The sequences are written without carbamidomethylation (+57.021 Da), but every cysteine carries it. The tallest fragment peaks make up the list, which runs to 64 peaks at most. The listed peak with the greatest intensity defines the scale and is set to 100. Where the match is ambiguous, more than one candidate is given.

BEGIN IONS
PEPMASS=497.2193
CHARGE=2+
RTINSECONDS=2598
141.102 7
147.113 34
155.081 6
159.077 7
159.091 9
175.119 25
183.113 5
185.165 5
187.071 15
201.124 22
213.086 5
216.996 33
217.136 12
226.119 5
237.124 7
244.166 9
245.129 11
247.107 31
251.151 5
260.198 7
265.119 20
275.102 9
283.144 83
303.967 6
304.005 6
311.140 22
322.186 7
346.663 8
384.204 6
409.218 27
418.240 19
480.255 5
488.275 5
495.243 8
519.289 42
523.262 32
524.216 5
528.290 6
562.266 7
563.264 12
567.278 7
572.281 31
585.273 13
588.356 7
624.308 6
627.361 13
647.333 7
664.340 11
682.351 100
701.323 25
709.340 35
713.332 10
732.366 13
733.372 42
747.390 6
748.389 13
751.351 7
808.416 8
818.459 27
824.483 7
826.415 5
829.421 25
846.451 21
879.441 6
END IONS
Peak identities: 175.119 [y1] | 322.186 [y2] | 409.218 [y3] | 572.281 [y4] | 701.323 [y5] | 275.102 [b2-H2O] | 265.119 [a2]
Assignment: EYEYSFR
ID confidence: strong
Modified residues: none
Theoretical neutral mass: 992.4240 Da
Error: +0.1 ppm
Explained intensity: 14%
Bonds covered: 5 of 6
Protein: Multivesicular body subunit 12B (MVB12B, A0AAA9T2Y0)
Position in protein: 319-325
Taxon: Bos taurus
Neutral mass: 992.424 Da
Stretches of unproven order: E1-Y2

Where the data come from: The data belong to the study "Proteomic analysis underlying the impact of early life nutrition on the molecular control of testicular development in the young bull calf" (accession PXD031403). Origin (species): Bos taurus. Experimental condition: material: testes parenchyma. Enzymatic digestion was performed using trypsin. Acquisition: HCD on Q Exactive.